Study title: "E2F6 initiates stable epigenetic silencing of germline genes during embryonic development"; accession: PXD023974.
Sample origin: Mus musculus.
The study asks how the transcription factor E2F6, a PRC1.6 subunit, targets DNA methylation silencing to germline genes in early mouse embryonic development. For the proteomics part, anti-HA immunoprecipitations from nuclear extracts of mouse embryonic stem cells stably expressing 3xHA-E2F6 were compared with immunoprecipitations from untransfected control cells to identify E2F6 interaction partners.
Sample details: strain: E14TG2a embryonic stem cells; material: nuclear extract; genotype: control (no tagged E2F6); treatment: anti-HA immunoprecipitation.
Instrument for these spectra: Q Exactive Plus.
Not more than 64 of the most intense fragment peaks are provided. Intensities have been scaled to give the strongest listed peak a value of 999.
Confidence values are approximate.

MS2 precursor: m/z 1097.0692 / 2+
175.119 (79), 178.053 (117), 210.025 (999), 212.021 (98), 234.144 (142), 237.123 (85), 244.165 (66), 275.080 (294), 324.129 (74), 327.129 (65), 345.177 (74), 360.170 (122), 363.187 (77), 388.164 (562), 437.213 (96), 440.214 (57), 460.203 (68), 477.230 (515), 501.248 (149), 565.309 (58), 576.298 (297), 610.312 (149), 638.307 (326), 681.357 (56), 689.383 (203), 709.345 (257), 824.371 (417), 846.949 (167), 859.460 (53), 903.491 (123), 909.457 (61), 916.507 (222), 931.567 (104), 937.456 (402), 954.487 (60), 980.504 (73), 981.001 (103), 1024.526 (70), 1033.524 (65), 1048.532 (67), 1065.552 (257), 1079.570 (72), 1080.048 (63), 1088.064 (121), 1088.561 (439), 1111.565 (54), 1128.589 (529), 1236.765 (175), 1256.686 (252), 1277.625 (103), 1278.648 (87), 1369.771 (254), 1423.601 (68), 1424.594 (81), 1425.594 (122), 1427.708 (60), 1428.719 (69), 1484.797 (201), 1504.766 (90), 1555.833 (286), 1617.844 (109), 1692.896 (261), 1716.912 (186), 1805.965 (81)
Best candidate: C(+57.02)NILHADIKPDNILVNESK, 99%
PTMs: carbamidomethylation on C1
Theoretical neutral mass: 2192.1260 Da
Error: -1.0 ppm
Matched intensity: 77%
Bonds covered: 14 of 18
Protein: Serine/threonine-protein kinase PRP4 homolog (Prp4k, Q61136)
Organism: Mus musculus
Precursor neutral mass: 2192.124 Da
Order not shown by the fragments: C1-N2, P10-D11, N12-I13, S18-K19
Peak labels: y2 = 234.144 | b2 = 275.080 | int(HAD) = 324.129 | int(PDN) = 327.129 | y3-H2O = 345.177 | a3 = 360.170 | y3 = 363.187 | b3 = 388.164 | int(LHAD) = 437.213 | int(PDNI) = 440.214 | y4-NH3 = 460.203 | y4 = 477.230 | b4 = 501.248 | y5 = 576.298 | a5 = 610.312 | b5 = 638.307 | a6 = 681.357 | y6 = 689.383 | b6 = 709.345 | b7 = 824.371 | y15^2+ = 846.949 | y16^2+ = 903.491 | a8 = 909.457 | y8 = 916.507 | b8 = 937.456 | b17^2+ = 980.504 | b17^2+ 13C = 981.001 | b9-NH3 = 1048.532 | b9 = 1065.552 | precursor-H2O^2+ = 1088.064 | precursor-NH3^2+ = 1088.561 | y10-NH3 = 1111.565 | y10 = 1128.589 | y11 = 1256.686 | b11 = 1277.625 | b11 13C = 1278.648 | y12 = 1369.771 | y13 = 1484.797 | b13 = 1504.766 | y14 = 1555.833 | b14 = 1617.844 | y15 = 1692.896 | b15 = 1716.912 | y16 = 1805.965